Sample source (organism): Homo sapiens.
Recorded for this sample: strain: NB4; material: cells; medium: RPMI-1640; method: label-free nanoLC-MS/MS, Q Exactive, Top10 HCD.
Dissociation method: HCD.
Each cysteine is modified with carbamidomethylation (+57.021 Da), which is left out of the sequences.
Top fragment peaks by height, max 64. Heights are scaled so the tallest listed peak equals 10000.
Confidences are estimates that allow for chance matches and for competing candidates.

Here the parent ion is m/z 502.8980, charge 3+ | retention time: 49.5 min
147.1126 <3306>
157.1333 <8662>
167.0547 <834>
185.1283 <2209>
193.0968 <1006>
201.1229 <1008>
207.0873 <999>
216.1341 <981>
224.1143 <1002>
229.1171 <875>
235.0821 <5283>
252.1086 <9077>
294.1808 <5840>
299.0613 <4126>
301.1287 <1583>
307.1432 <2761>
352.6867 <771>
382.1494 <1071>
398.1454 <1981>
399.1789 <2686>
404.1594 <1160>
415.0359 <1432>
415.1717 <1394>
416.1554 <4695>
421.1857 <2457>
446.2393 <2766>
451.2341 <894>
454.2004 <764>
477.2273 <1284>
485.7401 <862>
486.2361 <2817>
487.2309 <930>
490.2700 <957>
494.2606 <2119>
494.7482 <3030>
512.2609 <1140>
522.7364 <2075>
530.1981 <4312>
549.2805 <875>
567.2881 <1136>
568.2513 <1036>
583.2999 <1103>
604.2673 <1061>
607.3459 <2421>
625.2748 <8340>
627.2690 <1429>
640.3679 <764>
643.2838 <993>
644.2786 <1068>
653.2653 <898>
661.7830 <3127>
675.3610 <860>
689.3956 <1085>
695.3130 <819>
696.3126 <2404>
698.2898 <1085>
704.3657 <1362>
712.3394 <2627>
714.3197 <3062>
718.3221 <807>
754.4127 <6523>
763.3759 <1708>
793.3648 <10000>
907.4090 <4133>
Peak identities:
- 147.11: y1 +K
- 307.14: y2 +C
- 421.19: y3 +N
- 568.25: y4 +F
- 625.27: y5 +G
- 696.31: y6 +A
- 793.36: y7 +P
- 907.41: y8 +N
- 522.74: y9++ +H
- 604.27: y10++ +Y
- 661.78: y11++ +D
- 718.32: y12++ +L
- 185.13: b2 +AL
- 714.32: b6
- 404.16: y3-NH3
- 653.27: y11-NH3++
- 157.13: a2
- 415.17: int YHN
- 416.16: int DYH
- 487.23: int PAGFN
- 530.20: int DYHN
Plausible peptides:
1. ALDYHNPAGFNCK: confident
Calculated mass: 1505.6721 Da
Protein: RNA transcription, translation and transport factor protein (RTRAF, Q9Y224)
Location: 8-20
Precursor neutral mass: 1505.672 Da
Residues whose order the peaks leave open: none